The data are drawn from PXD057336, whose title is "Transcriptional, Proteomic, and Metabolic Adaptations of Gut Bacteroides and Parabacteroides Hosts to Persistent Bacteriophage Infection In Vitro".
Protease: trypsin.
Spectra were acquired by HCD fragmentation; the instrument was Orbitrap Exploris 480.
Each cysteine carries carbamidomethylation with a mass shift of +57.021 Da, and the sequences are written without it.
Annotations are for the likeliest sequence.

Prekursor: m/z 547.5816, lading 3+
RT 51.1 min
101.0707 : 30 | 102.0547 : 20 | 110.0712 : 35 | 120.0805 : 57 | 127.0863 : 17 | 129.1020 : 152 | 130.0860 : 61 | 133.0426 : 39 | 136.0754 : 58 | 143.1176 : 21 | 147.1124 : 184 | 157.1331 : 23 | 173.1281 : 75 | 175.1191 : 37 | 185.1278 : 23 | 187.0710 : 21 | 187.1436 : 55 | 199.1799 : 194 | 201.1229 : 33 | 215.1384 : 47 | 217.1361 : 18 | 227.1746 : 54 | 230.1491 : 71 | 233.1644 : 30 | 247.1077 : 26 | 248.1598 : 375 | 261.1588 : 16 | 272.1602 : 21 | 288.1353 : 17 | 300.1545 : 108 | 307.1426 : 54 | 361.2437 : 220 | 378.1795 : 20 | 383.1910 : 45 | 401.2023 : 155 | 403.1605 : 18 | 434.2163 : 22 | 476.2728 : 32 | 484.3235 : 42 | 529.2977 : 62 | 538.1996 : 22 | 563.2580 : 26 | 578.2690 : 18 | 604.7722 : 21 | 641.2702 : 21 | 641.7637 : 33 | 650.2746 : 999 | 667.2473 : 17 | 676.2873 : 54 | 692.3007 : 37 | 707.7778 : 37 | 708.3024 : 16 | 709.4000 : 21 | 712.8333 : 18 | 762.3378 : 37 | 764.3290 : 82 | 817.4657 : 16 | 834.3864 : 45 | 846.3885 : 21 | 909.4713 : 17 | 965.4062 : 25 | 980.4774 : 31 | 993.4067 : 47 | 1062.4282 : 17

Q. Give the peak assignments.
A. 147.1124: y1, 307.1426: y2, 378.1795: y3, 667.2473: y5, 650.2746: y10 2+, 764.3290: y12 2+, 227.1746: b2, 129.1020: y1-H2O, 130.0860: y1-NH3, 641.2702: y10-H2O 2+, 641.7637: y10-NH3 2+, 199.1799: a2, 762.3378: internal PRDTYE, 102.0547: E immonium, 133.0426: C(cam) immonium, 136.0754: Y immonium

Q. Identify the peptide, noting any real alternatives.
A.
1. ILDPRDTYECACK [very strong]

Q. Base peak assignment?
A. Assignment for m/z 650.2746: y10 2+, i.e. the last 10 residues (PRDTYECACK), charge 2+.

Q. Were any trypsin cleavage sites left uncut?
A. It contains 1, located after R5.

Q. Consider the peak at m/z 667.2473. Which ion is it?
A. m/z 667.2473 is assigned as y5, that is, the last 5 residues (ECACK), charge 1+.

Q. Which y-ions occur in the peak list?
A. y1, y2, y3, y5, y10 and y12.